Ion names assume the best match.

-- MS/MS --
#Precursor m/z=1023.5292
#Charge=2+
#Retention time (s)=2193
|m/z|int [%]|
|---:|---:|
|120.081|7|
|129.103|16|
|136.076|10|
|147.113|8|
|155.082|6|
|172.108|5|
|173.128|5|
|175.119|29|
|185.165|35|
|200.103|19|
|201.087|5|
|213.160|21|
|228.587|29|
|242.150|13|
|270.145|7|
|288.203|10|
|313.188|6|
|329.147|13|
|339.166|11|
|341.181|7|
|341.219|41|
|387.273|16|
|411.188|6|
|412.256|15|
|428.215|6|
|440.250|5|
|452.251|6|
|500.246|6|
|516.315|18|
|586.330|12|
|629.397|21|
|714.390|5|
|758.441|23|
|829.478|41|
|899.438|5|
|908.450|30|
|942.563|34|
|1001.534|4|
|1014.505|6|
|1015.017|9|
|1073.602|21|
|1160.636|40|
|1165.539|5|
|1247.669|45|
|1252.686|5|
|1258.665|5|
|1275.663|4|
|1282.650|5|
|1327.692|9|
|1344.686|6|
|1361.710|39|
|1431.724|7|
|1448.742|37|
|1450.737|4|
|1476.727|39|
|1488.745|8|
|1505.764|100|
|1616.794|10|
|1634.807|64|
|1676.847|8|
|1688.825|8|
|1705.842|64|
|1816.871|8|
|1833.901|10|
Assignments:
175.119	y1
288.203	y2
387.273	y3
516.315	y4
629.397	y5
758.441	y6
829.478	y7
942.563	y8
1073.602	y9
1160.636	y10
1247.669	y11
1361.710	y12
1448.742	y13
1505.764	y14
1634.807	y15
1705.842	y16
1833.901	y17
213.160	b2
341.219	b3
412.256	b4
1344.686	y12-NH3
1431.724	y13-NH3
1488.745	y14-NH3
1616.794	y15-H2O
1688.825	y16-NH3
1816.871	y17-NH3
908.450	y17-H2O++
185.165	a2
1015.017	precursor-NH3++
172.108	int QA-CO
200.103	int QA
201.087	int AE
242.150	int IQ
313.188	int IQA
329.147	int QAE
Putative peptide: VIQAEGSNSSMLAEIEVLR (near certain)
Mods: none
Formula: C86H148N24O31S
Precursor mass error: -1.2 ppm
Intensity explained: 78%
Protein: Leucine zipper protein 1 (LUZP1, Q86V48)
Species: Homo sapiens
Precursor neutral mass: 2045.044 Da

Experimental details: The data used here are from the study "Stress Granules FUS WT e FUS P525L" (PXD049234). The sample under study is from Homo sapiens. Recorded for this sample: material: stress granule immunoprecipitate; genotype: FUS wild type; treatment: anti-GFP pull-down (GFP-G3BP1); stress: sodium arsenite 0.5 mM. Digestion: trypsin. Peptides were fragmented with HCD and the spectra were recorded on Orbitrap Exploris 480.